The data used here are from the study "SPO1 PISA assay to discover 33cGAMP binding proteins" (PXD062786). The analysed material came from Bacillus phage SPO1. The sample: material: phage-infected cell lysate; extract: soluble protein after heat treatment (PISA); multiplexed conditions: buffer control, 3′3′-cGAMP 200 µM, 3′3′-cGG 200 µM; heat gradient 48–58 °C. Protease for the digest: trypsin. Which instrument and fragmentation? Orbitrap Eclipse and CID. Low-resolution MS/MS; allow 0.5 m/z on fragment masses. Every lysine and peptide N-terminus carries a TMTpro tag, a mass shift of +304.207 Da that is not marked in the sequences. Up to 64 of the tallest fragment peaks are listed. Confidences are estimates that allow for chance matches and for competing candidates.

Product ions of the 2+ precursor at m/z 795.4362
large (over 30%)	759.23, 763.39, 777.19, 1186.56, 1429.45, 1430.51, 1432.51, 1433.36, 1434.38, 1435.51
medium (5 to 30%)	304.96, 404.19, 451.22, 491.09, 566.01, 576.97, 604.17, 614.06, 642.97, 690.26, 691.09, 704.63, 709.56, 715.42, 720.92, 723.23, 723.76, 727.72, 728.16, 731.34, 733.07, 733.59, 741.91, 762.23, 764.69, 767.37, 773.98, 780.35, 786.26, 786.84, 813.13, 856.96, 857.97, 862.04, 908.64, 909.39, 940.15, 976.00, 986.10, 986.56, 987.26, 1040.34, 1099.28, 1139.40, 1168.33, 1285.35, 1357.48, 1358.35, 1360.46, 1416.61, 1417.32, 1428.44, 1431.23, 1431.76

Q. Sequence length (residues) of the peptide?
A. The peptide is 8 residues long.

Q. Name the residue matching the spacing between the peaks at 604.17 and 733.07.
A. Subtraction gives 128.90, which matches the residue mass of glutamate (E) (129.04).

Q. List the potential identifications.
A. VSLEENM(diox)K (90%)

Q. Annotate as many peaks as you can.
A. b1 at 404.19, y1 at 451.22, b2 at 491.09, b3 at 604.17, y2 at 614.06, y3 at 728.16, b4 at 733.07, parent-18^2 at 786.26, y4 at 856.96, y4 M+1 at 857.97, b5 at 862.04, y5 at 986.10, y6 at 1099.28, b7 at 1139.40, y7-18 at 1168.33, y7 at 1186.56

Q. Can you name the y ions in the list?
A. y1, y2, y3, y4, y5, y6 and y7.

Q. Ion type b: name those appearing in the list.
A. b1, b2, b3, b4, b5 and b7.

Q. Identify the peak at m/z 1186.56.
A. m/z 1186.56 corresponds to y7, i.e. the last 7 residues (SLEENMK), charge 1+.

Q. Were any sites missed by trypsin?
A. No.